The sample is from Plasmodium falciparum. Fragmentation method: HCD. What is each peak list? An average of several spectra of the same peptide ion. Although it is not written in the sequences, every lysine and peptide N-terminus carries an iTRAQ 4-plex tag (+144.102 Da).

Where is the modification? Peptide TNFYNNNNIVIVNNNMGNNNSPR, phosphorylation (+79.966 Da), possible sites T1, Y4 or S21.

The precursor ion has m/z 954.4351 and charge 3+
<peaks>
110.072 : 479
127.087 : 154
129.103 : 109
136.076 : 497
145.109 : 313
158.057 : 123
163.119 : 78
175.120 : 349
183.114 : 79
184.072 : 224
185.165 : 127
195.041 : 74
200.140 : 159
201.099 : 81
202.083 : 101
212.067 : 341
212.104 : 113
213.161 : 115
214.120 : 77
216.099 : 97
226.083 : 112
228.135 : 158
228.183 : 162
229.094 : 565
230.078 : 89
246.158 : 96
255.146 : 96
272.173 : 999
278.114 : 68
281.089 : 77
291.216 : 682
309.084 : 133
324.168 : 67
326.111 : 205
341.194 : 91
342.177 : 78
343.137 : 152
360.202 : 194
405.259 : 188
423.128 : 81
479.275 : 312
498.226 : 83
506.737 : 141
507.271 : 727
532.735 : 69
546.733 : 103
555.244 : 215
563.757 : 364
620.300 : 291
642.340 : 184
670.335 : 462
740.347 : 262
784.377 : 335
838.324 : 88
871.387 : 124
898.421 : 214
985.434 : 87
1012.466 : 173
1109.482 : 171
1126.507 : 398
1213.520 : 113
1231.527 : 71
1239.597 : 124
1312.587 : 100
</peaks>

What is seen for b4 at 670.335, b5 at 784.377 and b8 at 1126.507 fits S21 and does not fit Y4. The evidence from b3 at 507.271, b4 at 670.335 and b8 at 1126.507 fits S21 and not T1. TNFYNNNNIVIVNNNMGNNNS[Phospho]PR, with S21 as the site.

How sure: 0.99
Peak identities: immonium Y at 136.076; intact tag at 145.109; y1 at 175.120; int IV-28 at 185.165; int NI-28 at 200.140; int NN-28 at 201.099; int IV at 213.161; int VN at 214.120; int NI at 228.135; int NN at 229.094; b1 at 246.158; y2-17 at 255.146; y2 at 272.173; int YN at 278.114; y3-98 at 341.194; int NNI at 342.177; int NNN at 343.137; b2 at 360.202; a3 at 479.275; b3 at 507.271; a4 at 642.340; b4 at 670.335; y7-98 at 740.347; b5 at 784.377; y7 at 838.324; y8-98 at 871.387; b6 at 898.421; y9-98 at 985.434; b7 at 1012.466; b8-17 at 1109.482; b8 at 1126.507; y11-98 at 1213.520; b9 at 1239.597; y12-98 at 1312.587